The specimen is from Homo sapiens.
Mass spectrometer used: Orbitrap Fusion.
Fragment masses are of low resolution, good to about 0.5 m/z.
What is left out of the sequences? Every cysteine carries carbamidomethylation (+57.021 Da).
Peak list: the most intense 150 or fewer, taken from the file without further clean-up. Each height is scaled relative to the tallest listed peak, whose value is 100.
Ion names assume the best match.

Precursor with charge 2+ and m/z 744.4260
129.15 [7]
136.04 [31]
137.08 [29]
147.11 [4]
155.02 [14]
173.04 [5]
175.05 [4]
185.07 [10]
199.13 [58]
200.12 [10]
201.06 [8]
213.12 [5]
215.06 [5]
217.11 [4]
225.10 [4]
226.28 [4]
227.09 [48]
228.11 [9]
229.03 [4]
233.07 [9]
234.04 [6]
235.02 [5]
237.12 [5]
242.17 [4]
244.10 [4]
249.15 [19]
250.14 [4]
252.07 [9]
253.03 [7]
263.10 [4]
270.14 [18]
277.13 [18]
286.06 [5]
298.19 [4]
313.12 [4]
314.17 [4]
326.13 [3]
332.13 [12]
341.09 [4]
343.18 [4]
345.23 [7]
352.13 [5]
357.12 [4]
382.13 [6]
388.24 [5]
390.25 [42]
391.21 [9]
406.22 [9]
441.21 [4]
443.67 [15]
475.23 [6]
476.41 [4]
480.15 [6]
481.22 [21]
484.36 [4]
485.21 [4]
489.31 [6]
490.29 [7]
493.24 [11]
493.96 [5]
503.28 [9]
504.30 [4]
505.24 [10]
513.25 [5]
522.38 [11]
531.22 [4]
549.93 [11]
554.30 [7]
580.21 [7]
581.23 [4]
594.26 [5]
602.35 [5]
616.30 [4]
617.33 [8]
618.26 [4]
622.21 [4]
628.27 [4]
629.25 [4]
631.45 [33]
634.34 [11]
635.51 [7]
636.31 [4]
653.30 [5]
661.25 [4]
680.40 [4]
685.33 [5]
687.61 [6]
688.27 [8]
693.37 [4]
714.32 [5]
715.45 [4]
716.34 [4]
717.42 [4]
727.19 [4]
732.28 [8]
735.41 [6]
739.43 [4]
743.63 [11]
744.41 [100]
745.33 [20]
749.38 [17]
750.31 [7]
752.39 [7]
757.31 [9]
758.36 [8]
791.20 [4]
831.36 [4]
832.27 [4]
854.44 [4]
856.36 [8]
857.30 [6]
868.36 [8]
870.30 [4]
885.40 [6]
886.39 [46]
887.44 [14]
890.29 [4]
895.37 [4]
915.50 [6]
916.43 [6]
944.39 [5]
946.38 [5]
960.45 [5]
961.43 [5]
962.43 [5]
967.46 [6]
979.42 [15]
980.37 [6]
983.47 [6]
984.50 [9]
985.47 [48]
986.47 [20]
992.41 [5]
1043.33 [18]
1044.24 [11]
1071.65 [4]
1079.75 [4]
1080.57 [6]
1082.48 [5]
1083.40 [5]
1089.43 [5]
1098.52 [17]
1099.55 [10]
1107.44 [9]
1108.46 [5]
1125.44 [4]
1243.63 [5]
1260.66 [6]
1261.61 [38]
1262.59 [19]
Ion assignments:
- y1 +K(+8), 155.02
- y2 +D, 270.14
- y3 +K(+8), 406.22
- y4 +V, 505.24
- y5 +E, 634.34
- y6 +D, 749.38
- y7 +H, 886.39
- y7 2+, 443.67
- y8 +V, 985.47
- y8 2+, 493.24
- y9 +I, 1098.52
- y9 2+, 549.93
- y10 +Y, 1261.61
- y10 2+, 631.45
- b2 +II, 227.09
- b3 +Y, 390.25
- b4 +I, 503.28
- b5 +V, 602.35
- b6 +H, 739.43
- b7 +D, 854.44
- b8 +E, 983.47
- b9 +V, 1082.48
- y2-H2O, 252.07
- y3-H2O, 388.24
- y5-H2O, 616.30
- y5-NH3, 617.33
- y6-NH3, 732.28
- y7-H2O, 868.36
- y8-H2O, 967.46
- y9-H2O, 1080.57
- y10-H2O, 1243.63
- b4-H2O, 485.21
- a2, 199.13
- a4, 475.23
- parent-H2O 2+, 735.41
- immonium Y, 136.04
- b3 isotope, 391.21
- b4 isotope, 504.30
- y5-NH3 isotope, 618.26
- y6 isotope, 750.31
- y7 isotope, 887.44
- y8 isotope, 986.47
- y9 isotope, 1099.55
- y10 isotope, 1262.59
First choice: IIYIVHDEVK(+8)DK(+8)
Confidence: secure
Calculated monoisotopic mass: 1486.8366 Da | Order not shown by the fragments: none